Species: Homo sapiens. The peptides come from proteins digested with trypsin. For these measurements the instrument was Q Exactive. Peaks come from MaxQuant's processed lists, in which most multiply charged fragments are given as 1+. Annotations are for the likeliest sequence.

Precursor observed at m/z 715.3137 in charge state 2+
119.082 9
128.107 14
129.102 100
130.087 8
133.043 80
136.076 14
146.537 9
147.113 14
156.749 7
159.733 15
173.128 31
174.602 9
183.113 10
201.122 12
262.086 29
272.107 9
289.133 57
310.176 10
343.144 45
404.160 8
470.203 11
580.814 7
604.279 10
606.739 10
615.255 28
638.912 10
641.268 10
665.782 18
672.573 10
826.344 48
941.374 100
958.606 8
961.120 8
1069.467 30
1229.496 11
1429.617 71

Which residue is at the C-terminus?
K, lysine.

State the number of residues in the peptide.
The peptide is 12 residues long.

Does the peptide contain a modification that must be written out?
Yes, the peptide is modified: carbamidomethylation on C3, deamidation on N5 and carbamidomethylation on C10.

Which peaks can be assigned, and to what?
  147.113 y(1) +K
  310.176 y(2) +Y
  470.203 y(3) +C(+57.02)
  641.268 y(5) +GN
  826.344 y(7) +GQ
  941.374 y(8) +N(+0.98)
  1069.467 y(9) +K
  1229.496 y(10) +C(+57.02)
  615.255 y(10)++
  665.782 y(11)++ +T
  201.122 b(2) +VT
  604.279 b(5) +C(+57.02)KN(+0.98)
  129.102 y(1)-H2O
  130.087 y(1)-NH3
  606.739 y(10)-NH3++
  183.113 b(2)-H2O
  343.144 b(3)-H2O
  173.128 a(2)
  1429.617 precursor
  262.086 TC(+57.02) internal
  289.133 C(+57.02)K internal
  404.160 C(+57.02)KN(+0.98) internal
  133.043 immonium C(cam)
  136.076 immonium Y

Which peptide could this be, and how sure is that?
{"VTC(+57.02)KN(+0.98)GQGNC(+57.02)YK": "99%"}

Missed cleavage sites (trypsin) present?
Cleavage was missed after K4, for a total of 1.

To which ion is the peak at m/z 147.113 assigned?
The peak at m/z 147.113 belongs to y(1), i.e. the last residue (K), charge 1+.